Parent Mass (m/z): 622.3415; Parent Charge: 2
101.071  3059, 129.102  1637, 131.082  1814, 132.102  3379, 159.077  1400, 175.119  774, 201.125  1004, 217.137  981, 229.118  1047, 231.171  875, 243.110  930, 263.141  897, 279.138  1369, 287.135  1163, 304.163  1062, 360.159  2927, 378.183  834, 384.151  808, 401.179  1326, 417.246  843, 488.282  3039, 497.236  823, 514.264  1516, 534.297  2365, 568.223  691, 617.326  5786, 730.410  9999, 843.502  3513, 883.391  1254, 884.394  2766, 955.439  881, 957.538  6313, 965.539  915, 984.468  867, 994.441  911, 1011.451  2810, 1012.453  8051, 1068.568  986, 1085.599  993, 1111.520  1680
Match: SAQNLLEAIER
Confidence in the match: fairly confident, 90%
Chemical formula: C52H90N16O19
Theoretical neutral mass: 1242.6568 Da
Mass error: +9.3 ppm
Matched intensity: 58%
Bonds covered: 9 of 10
From protein: DNA ligase (ligA, A0A1M6IUE0)
Neutral mass: 1242.668 Da
Peak identities:
y1: 175.119
y2: 304.163
y3: 417.246
y4: 488.282
y5: 617.326
y6: 730.410
y7: 843.502
y8: 957.538
y9: 1085.599
b2: 159.077
b3: 287.135
b4: 401.179
b5: 514.264
y9-NH3: 1068.568
y9-H2O++: 534.297
b4-NH3: 384.151
b5-NH3: 497.236
a2: 131.082
int. QN: 243.110
Imm-Q: 101.071

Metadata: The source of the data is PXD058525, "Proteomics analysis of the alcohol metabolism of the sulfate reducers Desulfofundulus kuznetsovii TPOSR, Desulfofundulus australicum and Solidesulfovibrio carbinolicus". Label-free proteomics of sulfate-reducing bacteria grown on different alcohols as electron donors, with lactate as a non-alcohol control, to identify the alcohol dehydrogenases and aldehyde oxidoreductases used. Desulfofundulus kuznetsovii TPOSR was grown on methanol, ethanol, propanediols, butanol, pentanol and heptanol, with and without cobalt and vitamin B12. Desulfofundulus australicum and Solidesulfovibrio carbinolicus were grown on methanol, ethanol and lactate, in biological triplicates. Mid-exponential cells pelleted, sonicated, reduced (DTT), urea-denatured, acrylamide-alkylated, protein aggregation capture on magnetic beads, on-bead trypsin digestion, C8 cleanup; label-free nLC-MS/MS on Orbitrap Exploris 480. Conditions of this sample: organism: Desulfofundulus kuznetsovii; strain: TPOSR; material: cells; genotype: wild type; treatment: electron donor: lactate (control); dose: 20 mM; time: mid-exponential phase; setting: 55 °C. Proteolysis: trypsin. Spectra were recorded on Orbitrap Exploris 480 using HCD fragmentation.